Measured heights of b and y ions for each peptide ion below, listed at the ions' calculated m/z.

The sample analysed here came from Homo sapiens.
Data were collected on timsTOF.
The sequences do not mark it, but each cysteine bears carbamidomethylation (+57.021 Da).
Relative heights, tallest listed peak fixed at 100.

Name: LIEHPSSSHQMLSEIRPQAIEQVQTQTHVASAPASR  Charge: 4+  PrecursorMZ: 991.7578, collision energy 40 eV
493.277	79	b4
498.765	100	y10^2
659.347	57	y7
758.416	59	y8
764.394	31	b7
923.467	48	b16^2
996.522	74	y10
1302.678	52	y24^2

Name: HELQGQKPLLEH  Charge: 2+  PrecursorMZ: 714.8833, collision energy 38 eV
267.109	62	b2
380.193	88	b3
398.203	74	y3
508.251	50	b4
608.340	62	y5
693.331	44	b6
736.435	47	y6
821.426	100	b7
921.515	18	y8
1031.563	49	b9
1049.574	36	y9
1162.658	42	y10
1273.690	27	b11

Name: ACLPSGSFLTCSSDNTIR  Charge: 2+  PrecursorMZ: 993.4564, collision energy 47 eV
232.075	68	b2
345.159	100	b3
442.212	99	b4
503.294	56	y4
529.244	82	b5
586.265	50	b6
618.321	45	y5
792.385	44	y7
820.366	29	b8
952.415	46	y8
1034.498	54	b10
1053.463	74	y9
1166.547	61	y10
1313.615	52	y11
1544.701	24	y14

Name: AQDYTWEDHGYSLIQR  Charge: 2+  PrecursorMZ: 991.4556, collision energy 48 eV
303.178	29	y2
315.130	100	b3
616.378	52	y5
836.462	27	y7
894.363	91	b7
973.521	31	y8
1146.449	52	b9
1217.591	43	y10
1403.670	18	y11

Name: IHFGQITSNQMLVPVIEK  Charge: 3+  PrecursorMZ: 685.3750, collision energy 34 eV
398.219	53	b3
455.240	52	b4
488.308	43	y4
563.786	40	b10^2
583.299	79	b5
585.361	100	y5
684.429	36	y6
696.383	46	b6
797.430	42	b7
797.513	62	y7
884.462	10	b8
928.554	33	y8
998.505	23	b9
1126.564	21	b10

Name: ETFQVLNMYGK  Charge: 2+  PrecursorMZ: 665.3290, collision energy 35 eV
367.198	53	y3
498.238	62	y4
506.225	7	b4
605.293	56	b5
612.281	48	y5
725.365	51	y6
824.433	45	y7
952.492	100	y8
963.460	69	b8
1099.560	29	y9

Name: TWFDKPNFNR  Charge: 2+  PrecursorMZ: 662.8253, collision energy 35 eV
288.134	69	b2
647.326	100	y5
678.325	41	b5
775.377	24	b6
775.421	13	y6
890.448	43	y7
1036.489	20	b8
1037.516	53	y8

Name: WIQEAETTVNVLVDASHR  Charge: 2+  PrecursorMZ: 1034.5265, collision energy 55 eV
399.210	75	y3
428.229	84	b3
470.247	100	y4
557.272	30	b4
585.274	57	y5
684.342	30	y6
757.352	32	b6
797.426	85	y7
896.495	58	y8
959.447	91	b8
1010.538	68	y9
1109.606	82	y10
1311.702	88	y12

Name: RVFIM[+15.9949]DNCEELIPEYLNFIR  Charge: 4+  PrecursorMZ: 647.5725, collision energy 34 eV
403.245	73	b3
413.235	36	y6^2
435.271	41	y3
516.329	17	b4
526.282	63	y8^2
526.736	35	b8^2
549.314	100	y4
662.398	30	y5
825.462	53	y6
954.504	46	y7
1051.557	26	y8